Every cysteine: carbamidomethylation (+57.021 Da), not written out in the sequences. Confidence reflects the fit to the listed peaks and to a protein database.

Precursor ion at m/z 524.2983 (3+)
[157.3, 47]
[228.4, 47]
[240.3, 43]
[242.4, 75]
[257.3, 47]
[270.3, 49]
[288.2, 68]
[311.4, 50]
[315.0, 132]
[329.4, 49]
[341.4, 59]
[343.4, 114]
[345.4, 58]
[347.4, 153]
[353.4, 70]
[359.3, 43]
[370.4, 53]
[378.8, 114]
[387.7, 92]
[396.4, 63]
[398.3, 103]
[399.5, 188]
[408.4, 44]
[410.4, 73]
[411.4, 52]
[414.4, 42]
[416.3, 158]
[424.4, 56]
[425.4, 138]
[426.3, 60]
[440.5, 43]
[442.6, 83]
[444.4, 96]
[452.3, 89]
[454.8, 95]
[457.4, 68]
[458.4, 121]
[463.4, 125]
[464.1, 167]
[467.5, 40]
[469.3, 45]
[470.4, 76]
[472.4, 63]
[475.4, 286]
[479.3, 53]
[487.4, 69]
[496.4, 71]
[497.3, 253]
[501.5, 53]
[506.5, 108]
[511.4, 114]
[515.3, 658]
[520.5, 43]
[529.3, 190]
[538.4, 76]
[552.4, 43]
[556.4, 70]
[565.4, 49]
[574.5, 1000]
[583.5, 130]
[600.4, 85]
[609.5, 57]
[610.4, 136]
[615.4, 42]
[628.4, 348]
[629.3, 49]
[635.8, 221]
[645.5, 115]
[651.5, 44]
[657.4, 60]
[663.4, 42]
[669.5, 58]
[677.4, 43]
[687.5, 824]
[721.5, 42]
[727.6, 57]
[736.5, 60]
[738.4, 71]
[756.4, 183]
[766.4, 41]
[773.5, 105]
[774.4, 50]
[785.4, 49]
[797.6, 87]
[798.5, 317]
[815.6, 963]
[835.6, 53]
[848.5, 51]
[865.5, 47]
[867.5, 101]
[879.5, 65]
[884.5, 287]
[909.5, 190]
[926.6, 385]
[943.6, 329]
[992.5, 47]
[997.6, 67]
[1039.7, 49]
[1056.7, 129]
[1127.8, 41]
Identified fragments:
347.4: y3 +TVK
475.4: y4 +Q
574.5: y5 +V
687.5: y6 +I
815.6: y7 +Q
408.4: y7(2+)
943.6: y8 +Q
472.4: y8(2+)
1056.7: y9 +L
529.3: y9(2+)
1127.8: y10 +A
736.5: y14(2+)
157.3: b2 +VG
343.4: b4 +AD
444.4: b5 +T
515.3: b6 +A
628.4: b7 +L
315.0: b7(2+)
756.4: b8 +Q
378.8: b8(2+)
884.5: b9 +Q
997.6: b10 +I
457.4: y4-H2O
458.4: y4-NH3
556.4: y5-H2O
669.5: y6-H2O
797.6: y7-H2O
798.5: y7-NH3
399.5: y7-H2O(2+)
926.6: y8-NH3
463.4: y8-H2O(2+)
497.3: b6-H2O
610.4: b7-H2O
738.4: b8-H2O
867.5: b9-NH3
629.3: b7 M+1
Potential peptides: {"VGADTALQQIVQTVK": "99%"}
Elemental formula: C68H119N19O23; Theoretical neutral mass: 1569.8726 Da; Mass error: +0.3 ppm; Share of listed intensity explained: 64%; Bond coverage: 11 of 14; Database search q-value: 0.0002; Neutral mass: 1569.873 Da; Residues the ladder does not order: A3-D4, T13-K15

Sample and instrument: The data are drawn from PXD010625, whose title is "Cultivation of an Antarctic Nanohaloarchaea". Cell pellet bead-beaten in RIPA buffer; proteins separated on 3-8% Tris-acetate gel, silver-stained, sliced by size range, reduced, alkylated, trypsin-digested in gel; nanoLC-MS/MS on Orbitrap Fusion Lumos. The sample: run type: fraction series; organism: Candidatus Nanohaloarchaeum antarcticus with Halorubrum lacusprofundi (enrichment co-culture); material: cells (whole cell protein extract); extract: SDS-PAGE gel slice, in-gel trypsin digest; fraction: gel slice 52-95 kDa. Cleavage enzyme: trypsin. Tandem mass spectra were obtained on Orbitrap Fusion Lumos. MS2 resolution: low (0.5 m/z tolerance).